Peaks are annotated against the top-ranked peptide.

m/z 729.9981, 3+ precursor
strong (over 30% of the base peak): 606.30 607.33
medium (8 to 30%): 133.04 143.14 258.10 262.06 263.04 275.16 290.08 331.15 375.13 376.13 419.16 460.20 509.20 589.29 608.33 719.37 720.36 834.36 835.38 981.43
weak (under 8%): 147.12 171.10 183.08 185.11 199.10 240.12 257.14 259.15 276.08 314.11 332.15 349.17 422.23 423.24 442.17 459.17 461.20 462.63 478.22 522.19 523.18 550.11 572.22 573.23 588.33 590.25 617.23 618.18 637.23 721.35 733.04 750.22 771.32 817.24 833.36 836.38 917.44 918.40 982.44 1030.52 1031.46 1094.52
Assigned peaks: 147.12 -> y1 +K, 275.16 -> y2 +Q, 422.23 -> y3 +F, 509.20 -> y4 +S, 606.30 -> y5 +P, 719.37 -> y6 +I, 834.36 -> y7 +D, 981.43 -> y8 +M[Oxidation], 171.10 -> b2 +GL, 331.15 -> b3 +C[Carbamidomethyl], 460.20 -> b4 +E, 720.36 -> b6 +EM, 833.36 -> b7 +L, 257.14 -> y2-H2O, 258.10 -> y2-NH3, 588.33 -> y5-H2O, 442.17 -> b4-H2O, 143.14 -> a2, 589.29 -> b5 or y5-NH3, 461.20 -> b4 isotope, 607.33 -> y5 isotope, 721.35 -> b6 isotope, 835.38 -> y7 isotope, 982.44 -> y8 isotope
Rank 1: GLC[Carbamidomethyl]EEMLNM[Oxidation]LM[Oxidation]DIPSFQK (confident, 98%)
Chemical formula: C92H150N22O31S4
Calculated monoisotopic mass: 2186.9720 Da
Share of listed intensity explained: 57%
Organism: Trichodesmium erythraeum
Measured neutral mass: 2186.972 Da
Order not fixed by the main ion series: G1-L2, E5-M6, N8-L10

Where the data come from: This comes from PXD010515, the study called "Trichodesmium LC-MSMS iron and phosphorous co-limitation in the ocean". This sample is of Trichodesmium erythraeum IMS101 origin. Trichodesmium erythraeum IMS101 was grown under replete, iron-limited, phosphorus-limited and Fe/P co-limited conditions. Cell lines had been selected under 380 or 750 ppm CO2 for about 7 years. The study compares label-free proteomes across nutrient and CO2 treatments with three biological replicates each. Recorded for this sample: strain: IMS101. Digestion of the proteins employed trypsin. Run on Orbitrap Fusion. The fragment scans are low resolution (about ±0.5 m/z).